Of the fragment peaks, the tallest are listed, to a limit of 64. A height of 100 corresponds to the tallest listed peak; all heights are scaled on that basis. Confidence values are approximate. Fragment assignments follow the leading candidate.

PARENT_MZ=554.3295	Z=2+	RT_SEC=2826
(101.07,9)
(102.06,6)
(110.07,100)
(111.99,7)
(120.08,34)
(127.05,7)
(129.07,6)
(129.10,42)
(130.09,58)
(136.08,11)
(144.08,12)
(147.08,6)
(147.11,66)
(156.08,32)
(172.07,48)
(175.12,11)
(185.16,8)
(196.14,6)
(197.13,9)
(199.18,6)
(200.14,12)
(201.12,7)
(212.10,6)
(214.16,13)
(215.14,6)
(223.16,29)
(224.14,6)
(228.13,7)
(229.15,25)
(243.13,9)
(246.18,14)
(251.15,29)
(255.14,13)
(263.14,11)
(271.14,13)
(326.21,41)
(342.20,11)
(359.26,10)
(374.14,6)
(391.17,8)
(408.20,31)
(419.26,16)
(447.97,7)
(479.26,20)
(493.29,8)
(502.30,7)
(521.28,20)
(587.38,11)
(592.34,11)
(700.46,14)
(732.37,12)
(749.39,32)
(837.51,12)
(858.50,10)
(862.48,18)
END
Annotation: 147.11 = y1, 246.18 = y2, 359.26 = y3, 587.38 = y5, 700.46 = y6, 837.51 = y7, 419.26 = y7++, 172.07 = b2, 271.14 = b3, 408.20 = b4, 521.28 = b5, 749.39 = b7, 862.48 = b8, 129.10 = y1-H2O, 130.09 = y1-NH3, 229.15 = y2-NH3, 391.17 = b4-NH3, 732.37 = b7-NH3, 144.08 = a2, 493.29 = a5, 223.16 = int(HI-CO), 251.15 = int(HI), 342.20 = int(IID), 479.26 = int(HIID), 110.07 = imm. H
Top candidate: NGVHIIDLVK
Probability correct: 0.99
Runners-up: -
Mods: none
Elemental formula: C50H86N14O14
Calculated monoisotopic mass: 1106.6448 Da
Precursor mass error: -0.3 ppm
Cleavages seen: 7 of 9
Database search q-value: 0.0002
Precursor neutral mass: 1106.644 Da
Residues the ladder does not order: N1-G2, I6-D7

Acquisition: The sample derives from Synechococcus elongatus PCC 7942 = FACHB-805. Conditions of this sample: strain: PCC 7942; material: isolated thylakoid membranes; genotype: wild type; medium: BG11; treatment: growth light (40 µmol photons m-2 s-1); time: 14 days. The proteins underwent trypsin digestion. Instrument | Q Exactive.